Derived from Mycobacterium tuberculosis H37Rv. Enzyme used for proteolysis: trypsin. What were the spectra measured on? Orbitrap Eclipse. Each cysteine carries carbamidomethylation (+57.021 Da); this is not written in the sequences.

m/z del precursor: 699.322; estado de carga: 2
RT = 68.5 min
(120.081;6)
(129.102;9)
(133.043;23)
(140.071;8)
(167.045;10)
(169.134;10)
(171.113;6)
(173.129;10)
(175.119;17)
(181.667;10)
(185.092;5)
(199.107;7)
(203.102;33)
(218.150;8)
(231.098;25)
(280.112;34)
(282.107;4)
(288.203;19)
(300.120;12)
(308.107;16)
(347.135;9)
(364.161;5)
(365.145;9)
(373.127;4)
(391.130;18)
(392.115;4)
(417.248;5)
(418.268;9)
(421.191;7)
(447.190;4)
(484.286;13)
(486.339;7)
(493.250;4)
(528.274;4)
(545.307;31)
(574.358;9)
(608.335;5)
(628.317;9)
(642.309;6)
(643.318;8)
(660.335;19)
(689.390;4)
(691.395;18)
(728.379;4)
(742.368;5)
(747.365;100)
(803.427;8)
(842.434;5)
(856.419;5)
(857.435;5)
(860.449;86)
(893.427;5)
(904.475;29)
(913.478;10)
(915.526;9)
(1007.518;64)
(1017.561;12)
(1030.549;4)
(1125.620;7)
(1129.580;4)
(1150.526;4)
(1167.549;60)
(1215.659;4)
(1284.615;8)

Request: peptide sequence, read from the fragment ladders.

Converting the precursor at m/z 699.322 (2+) to neutral mass gives 1396.629 Da.

From the C-terminus, the y series, with water plus one proton (19.018) as its origin:
y1 175.119: +156.101 = R
y2 288.203: +113.084 = L/I
y3 417.248: +129.045 = E
y4 545.307: +128.059 = Q
y5 660.335: +115.028 = D
y6 747.365: +87.030 = S
y7 860.449: +113.084 = L/I
y8 1007.518: +147.069 = F
y9 1167.549: +160.031 = C(+57.02)
From the final y ion to the full peptide (MH+): 230.09 = possibly E + T (order not shown)

b-ion ladder, read starting at the N-terminus, from a single proton (1.007):
b2 231.098: +230.091 = possibly E + T, or M + V (order not shown)
b3 391.130: +160.032 = C(+57.02)

So far the sequence reads [gap 230.091]CFLSDQELR, with masses in place of the unread parts. Any L could be I.

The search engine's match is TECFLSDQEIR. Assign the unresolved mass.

The gap of 230.091 is TE, calculated 230.090.
Its calculated mass is 1396.629 Da, and the precursor gives 1396.629.

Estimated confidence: very strong, 99%
Explained peaks:
y1 175.119
y2 288.203
y3 417.248
y4 545.307
y5 660.335
y6 747.365
y7 860.449
y8 1007.518
y9 1167.549
b2 231.098
b3 391.130
y4-NH3 528.274
y7-H2O 842.434
y9-NH3 1150.526
a2 203.102
internal-CF-CO 280.112
internal-CF 308.107
internal-CFL 421.191
immonium F 120.081
immonium C(cam) 133.043
Probable second peptide in the scan: RLVDVSQDVIVR (2+), giving b4 484.286, y4 486.339, b8 913.478, y8 915.526, y9 1030.549